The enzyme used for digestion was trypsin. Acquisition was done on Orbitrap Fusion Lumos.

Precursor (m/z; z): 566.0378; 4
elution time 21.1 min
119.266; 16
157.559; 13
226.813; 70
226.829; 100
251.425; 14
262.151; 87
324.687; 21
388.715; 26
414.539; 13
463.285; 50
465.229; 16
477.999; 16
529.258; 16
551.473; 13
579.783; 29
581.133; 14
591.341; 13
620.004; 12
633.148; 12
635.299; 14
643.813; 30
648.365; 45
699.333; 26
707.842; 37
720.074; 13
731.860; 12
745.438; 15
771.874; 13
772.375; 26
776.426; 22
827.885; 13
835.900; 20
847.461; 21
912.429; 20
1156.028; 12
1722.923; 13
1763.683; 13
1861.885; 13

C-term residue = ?
That is arginine (R).

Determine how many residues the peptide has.
Its length is 20 residues.

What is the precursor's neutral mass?
A neutral mass of 2260.122 Da follows from (m/z − 1.00728) × 4.

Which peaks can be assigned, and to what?
262.15 y2, 465.23 y9^2, 529.26 y10^2, 579.78 y11^2, 643.81 y12^2, 707.84 y13^2, 771.87 y15^2, 835.90 y17^2, 463.29 b2, 591.34 b3, 648.37 b4, 776.43 b6, 847.46 b7, 912.43 y9-NH3, 635.30 y12-NH3^2, 699.33 y13-NH3^2

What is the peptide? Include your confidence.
{"(+304.21)-SAQGAGAQQTQGGGQRPDSR": 0.99}

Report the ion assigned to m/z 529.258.
m/z: 529.258 | Ion: y10^2 | Description: the last 10 residues (QGGGQRPDSR), charge 2+

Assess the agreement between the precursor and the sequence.
The error is -0.4 ppm relative to the theoretical m/z of 566.0380.

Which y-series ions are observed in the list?
y2, y9, y10, y11, y12, y13, y15 and y17.

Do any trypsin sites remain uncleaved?
Missed cleavages: none.